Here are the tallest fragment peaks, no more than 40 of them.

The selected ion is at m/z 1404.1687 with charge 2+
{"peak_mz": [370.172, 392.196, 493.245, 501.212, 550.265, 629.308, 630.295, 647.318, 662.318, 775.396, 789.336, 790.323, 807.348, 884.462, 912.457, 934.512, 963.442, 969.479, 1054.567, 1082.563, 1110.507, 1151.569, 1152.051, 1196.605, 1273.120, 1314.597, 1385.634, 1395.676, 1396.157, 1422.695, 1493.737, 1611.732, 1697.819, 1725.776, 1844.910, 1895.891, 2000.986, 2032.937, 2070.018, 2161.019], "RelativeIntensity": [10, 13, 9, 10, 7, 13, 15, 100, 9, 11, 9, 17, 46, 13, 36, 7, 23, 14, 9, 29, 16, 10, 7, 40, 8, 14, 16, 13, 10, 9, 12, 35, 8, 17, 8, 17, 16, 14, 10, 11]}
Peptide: FDKDGVLHGINPEAGFFGVC[Carbamidomethyl]PGTNMK, near certain, 99%
Formula: C125H187N33O37S2
Calculated monoisotopic mass: 2806.3207 Da
Intensity explained: 93%
Source protein: phosphoenolpyruvate carboxykinase (GTP) (DPMN_174514, A0A9D4E6I1)
Residues: 338-363
Taxon: Dreissena polymorpha
Order taken from the database: F1-D2, K3-D4, G5-V6, P12-E13, G15-F16, G18-V19, N24-K26
Peak identities: 392.20 y3; 493.25 y4; 550.27 y5; 647.32 y6; 807.35 y7; 963.44 y9; 1110.51 y10; 1314.60 y12; 1385.63 y13; 1611.73 y15; 1725.78 y16; 1895.89 y18; 2032.94 y19; 1151.57 y22^2+; 1273.12 y24^2+; 662.32 b6; 775.40 b7; 912.46 b8; 969.48 b9; 1082.56 b10; 1196.61 b11; 1422.70 b13; 1493.74 b14; 1697.82 b16; 1844.91 b17; 2000.99 b19; 2161.02 b20; 629.31 y6-H2O; 630.30 y6-NH3; 789.34 y7-H2O; 790.32 y7-NH3; 884.46 a8; 1054.57 a10; 370.17 int(PGTN); 501.21 int(PGTNM)

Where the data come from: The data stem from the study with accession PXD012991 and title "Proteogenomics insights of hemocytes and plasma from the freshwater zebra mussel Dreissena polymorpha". The sample was obtained from Dreissena polymorpha. Peptides were produced with trypsin as the protease. What were the spectra measured on? Q Exactive.